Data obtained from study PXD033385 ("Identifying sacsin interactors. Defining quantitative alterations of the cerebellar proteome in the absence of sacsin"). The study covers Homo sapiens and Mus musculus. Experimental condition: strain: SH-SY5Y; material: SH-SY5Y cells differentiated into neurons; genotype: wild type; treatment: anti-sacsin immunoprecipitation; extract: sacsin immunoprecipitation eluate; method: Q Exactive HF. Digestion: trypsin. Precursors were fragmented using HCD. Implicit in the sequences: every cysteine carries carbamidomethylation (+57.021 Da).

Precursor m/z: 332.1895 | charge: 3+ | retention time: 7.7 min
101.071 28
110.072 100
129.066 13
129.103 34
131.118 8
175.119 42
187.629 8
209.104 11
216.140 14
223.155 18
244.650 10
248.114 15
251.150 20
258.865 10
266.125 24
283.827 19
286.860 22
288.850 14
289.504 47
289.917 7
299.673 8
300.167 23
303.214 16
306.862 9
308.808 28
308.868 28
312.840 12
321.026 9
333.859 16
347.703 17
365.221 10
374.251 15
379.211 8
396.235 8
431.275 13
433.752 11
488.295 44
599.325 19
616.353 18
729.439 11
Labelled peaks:
y1+ +R: 175.119
y2+ +K: 303.214
y3+ +A: 374.251
y3++: 187.629
y4+ +G: 431.275
y4++: 216.140
y5+ +G: 488.295
y5++: 244.650
y6+ +Q: 616.353
y7+ +L: 729.439
y7++: 365.221
y8++ +H: 433.752
y8+++: 289.504
b2+ +GA: 129.066
b3+ +H: 266.125
b4+ +L: 379.211
y6-NH3+: 599.325
y6-NH3++: 300.167
b3-H2O+: 248.114
a2+: 101.071
internal AH: 209.104
internal HL-CO: 223.155
internal HL: 251.150
imm H: 110.072
Proposed peptide: GAHLQGGAKR, 99%
PTMs: none
Calculated monoisotopic mass: 993.5468 Da
Precursor mass error: -0.1 ppm
Backbone bonds with an ion: 8 of 9
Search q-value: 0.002
From protein: Glyceraldehyde-3-phosphate dehydrogenase (GAPDH, P04406)
Protein's organism: Homo sapiens